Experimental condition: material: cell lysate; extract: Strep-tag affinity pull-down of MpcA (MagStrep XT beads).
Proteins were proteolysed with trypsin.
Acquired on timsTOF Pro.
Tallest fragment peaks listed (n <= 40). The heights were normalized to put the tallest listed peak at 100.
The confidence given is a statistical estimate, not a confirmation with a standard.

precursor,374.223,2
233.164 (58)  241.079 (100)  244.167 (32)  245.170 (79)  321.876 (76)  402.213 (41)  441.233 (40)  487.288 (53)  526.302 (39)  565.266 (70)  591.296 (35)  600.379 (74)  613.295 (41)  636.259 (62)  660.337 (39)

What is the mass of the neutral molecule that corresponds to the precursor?
Evaluating 2 × (m/z − 1.00728) gives 746.431 Da.

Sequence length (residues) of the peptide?
7 residues.

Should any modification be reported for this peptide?
None.

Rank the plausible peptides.
FLTAAPK
Assignment confidence: 0.98

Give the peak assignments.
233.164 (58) [a2]  241.079 (100) [?]  244.167 (32) [y2]  245.170 (79) [?]  321.876 (76) [?]  402.213 (41) [?]  441.233 (40) [?]  487.288 (53) [y5]  526.302 (39) [?]  565.266 (70) [?]  591.296 (35) [?]  600.379 (74) [y6]  613.295 (41) [?]  636.259 (62) [?]  660.337 (39) [?]

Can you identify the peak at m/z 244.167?
That's y2 at m/z 244.167, in other words the last 2 residues (PK), charge 1+.

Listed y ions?
y2, y5 and y6.

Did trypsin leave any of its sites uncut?
No.

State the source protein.
Hypothetical peptidase (BruAb1_1746, Q57BC0), residues 404 to 410.